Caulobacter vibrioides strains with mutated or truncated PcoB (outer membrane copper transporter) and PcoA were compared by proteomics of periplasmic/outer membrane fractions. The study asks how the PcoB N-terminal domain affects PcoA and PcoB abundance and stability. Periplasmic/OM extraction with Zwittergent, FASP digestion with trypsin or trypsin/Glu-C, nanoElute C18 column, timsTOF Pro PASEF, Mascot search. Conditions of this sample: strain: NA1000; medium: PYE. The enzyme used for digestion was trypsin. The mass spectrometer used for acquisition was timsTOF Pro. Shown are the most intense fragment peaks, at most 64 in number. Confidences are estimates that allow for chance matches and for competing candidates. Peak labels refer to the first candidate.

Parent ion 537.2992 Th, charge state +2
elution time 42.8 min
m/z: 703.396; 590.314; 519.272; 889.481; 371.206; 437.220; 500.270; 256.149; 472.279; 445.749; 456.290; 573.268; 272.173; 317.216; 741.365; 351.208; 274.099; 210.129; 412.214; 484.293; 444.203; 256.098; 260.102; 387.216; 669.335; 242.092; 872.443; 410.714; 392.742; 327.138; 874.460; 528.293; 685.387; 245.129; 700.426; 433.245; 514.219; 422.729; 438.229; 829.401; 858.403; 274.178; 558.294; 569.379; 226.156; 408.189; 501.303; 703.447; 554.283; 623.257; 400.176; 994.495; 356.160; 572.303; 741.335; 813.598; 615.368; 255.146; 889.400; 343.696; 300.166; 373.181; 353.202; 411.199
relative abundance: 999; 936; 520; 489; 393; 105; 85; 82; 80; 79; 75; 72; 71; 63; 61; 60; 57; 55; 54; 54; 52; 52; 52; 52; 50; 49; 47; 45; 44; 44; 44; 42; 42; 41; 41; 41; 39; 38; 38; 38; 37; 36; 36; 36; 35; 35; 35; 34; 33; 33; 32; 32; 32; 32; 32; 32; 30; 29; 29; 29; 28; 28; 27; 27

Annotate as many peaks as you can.
y3+: 317.22
y5+: 519.27
y6+: 590.31
y7+: 703.40
y8+: 889.48
b3+: 371.21
b4+: 484.29
y6-H2O+: 572.30
y7-H2O+: 685.39
y7-NH3++: 343.70
y8-NH3+: 872.44
b3-H2O+: 353.20
precursor-H2O++: 528.29

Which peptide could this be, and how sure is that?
{"ALWLASDLGK": "99%"}